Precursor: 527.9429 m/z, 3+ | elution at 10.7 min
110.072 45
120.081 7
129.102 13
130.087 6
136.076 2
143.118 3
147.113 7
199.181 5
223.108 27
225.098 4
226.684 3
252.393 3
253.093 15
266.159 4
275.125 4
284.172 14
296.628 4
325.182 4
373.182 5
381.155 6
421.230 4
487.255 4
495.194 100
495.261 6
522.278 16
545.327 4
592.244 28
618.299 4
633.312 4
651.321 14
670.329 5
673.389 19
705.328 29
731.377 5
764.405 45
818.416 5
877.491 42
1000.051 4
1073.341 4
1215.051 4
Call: DHQNPLILETHHK
Match probability: 99%
Chemical formula: C69H108N22O21; Bond coverage: 11 of 12; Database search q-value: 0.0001; Species: Helicobacter pylori; Observed mass: 1580.807 Da; Residues the ladder does not order: D1-H2
Identified fragments:
495.19 b4+
110.07 immonium H
764.41 y6+
877.49 y7+
705.33 b6+
592.24 b5+
522.28 y4+
253.09 b2+
284.17 y2+
651.32 y5+
129.10 y1-H2O+
147.11 y1+
130.09 y1-NH3+
381.16 b3+
818.42 b7+
225.10 a2+
266.16 y2-H2O+
633.31 y5-H2O+
421.23 y3+
275.13 int(HH)
296.63 b5++

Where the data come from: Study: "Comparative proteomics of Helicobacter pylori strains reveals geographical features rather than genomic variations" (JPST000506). Conditions of this sample: organism: Helicobacter pylori. enzyme=trypsin.